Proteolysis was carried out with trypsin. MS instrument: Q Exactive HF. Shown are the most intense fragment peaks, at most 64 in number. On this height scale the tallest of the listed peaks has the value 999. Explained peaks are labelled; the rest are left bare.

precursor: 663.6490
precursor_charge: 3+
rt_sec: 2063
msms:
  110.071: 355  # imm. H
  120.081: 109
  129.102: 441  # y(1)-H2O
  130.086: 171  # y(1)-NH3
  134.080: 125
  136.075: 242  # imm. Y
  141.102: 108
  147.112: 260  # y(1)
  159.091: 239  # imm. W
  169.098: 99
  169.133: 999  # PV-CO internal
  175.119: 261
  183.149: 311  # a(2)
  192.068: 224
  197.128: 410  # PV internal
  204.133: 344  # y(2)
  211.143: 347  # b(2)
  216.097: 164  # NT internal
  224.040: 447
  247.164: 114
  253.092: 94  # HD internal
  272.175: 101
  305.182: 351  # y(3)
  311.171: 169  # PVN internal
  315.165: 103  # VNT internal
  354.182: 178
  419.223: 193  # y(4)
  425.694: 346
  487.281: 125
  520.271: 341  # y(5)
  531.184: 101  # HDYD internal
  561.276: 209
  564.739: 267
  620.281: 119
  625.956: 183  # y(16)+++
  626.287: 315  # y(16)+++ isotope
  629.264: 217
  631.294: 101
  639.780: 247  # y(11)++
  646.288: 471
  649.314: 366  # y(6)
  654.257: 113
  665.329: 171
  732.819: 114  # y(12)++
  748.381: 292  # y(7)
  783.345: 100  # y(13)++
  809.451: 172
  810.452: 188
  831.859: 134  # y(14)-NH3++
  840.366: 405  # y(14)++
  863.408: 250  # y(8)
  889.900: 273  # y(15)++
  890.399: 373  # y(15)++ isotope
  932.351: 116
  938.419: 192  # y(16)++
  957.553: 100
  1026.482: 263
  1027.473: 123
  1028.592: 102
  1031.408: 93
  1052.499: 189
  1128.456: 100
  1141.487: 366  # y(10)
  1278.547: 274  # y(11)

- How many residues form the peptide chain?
  The peptide is 17 residues long.

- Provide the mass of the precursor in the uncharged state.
  With 1.00728 as the proton mass, (m/z − 1.00728) × 3 = 1987.925 Da.

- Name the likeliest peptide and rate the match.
  1. LPVNTWHDYDVETNTGK - 99%